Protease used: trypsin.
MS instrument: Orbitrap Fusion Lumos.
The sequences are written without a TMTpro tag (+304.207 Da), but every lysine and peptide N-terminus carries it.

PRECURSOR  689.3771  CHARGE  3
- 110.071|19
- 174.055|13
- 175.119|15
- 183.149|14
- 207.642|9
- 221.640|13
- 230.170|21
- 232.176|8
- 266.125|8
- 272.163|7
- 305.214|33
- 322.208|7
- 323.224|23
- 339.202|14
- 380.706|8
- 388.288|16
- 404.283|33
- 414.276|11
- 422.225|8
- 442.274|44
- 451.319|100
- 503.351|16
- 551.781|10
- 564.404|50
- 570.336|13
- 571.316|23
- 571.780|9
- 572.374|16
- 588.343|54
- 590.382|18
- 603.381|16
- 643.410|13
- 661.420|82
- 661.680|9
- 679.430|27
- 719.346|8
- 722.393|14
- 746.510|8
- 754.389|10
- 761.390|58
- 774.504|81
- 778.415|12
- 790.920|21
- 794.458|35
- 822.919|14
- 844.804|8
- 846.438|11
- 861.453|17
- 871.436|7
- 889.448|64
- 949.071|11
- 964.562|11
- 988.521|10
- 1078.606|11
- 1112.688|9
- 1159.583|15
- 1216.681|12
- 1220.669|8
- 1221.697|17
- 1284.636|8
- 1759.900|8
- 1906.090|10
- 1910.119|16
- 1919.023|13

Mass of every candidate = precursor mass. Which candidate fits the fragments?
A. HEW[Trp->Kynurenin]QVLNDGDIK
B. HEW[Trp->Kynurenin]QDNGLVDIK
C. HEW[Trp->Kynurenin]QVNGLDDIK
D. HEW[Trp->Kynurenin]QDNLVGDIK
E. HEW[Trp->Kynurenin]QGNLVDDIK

C

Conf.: 0.90
Fragment assignments: imm H (110.071) | b1++ (221.640) | whole tag (305.214) | a1 (414.276) | b1 (442.274) | y1 (451.319) | b6++ (551.781) | y2 (564.404) | b2 (571.316) | b7-NH3++ (571.780) | y3-H2O (661.420) | y3 (679.430) | b3 (761.390) | y4 (794.458) | a4 (861.453) | b4-H2O (871.436) | b4 (889.448) | y6 (964.562) | b5 (988.521) | y7 (1078.606) | b7 (1159.583)